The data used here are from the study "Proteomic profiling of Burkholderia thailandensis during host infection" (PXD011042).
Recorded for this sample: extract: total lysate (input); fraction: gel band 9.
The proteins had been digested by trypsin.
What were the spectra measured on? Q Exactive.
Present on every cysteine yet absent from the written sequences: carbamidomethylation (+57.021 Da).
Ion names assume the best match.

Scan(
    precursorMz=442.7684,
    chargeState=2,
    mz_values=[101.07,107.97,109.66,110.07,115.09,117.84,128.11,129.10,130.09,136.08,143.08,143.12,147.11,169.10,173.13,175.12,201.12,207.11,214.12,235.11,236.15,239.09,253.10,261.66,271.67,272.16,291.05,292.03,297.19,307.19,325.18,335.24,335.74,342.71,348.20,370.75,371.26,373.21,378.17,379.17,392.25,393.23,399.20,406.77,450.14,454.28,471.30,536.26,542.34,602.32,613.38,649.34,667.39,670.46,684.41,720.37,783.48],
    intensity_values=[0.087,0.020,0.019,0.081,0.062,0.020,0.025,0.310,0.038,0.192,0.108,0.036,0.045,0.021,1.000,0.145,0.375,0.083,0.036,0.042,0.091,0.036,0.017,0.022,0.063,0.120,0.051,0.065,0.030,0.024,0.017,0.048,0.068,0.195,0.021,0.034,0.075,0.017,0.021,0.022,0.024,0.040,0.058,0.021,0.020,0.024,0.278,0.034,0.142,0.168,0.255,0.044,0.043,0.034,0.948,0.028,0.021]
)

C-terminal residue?
R (arginine).

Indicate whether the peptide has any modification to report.
No modifications to list.

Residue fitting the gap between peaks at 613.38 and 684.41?
The two peaks differ by 71.03; this matches alanine (A), residue mass 71.04.

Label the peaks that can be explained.
115.09 is internal-AA-CO; 143.08 is internal-AA; 169.10 is internal-AP; 173.13 is a2; 175.12 is y1; 201.12 is b2; 214.12 is internal-AAA; 236.15 is y4 2+; 271.67 is y5 2+; 272.16 is b3; 297.19 is internal-PAK; 307.19 is y6 2+; 342.71 is y7 2+; 392.25 is y8 2+; 454.28 is y4-NH3; 471.30 is y4; 542.34 is y5; 613.38 is y6; 667.39 is y7-NH3; 684.41 is y7; 783.48 is y8

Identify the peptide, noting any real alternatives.
1. TVAAAPAKR (0.99)

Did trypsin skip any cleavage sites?
The number of missed sites is 1: after K8.

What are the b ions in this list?
b2 and b3.

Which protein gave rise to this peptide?
Sec-independent protein translocase protein TatB (tatB, Q2SUB4, Burkholderia thailandensis), residues 121 to 129.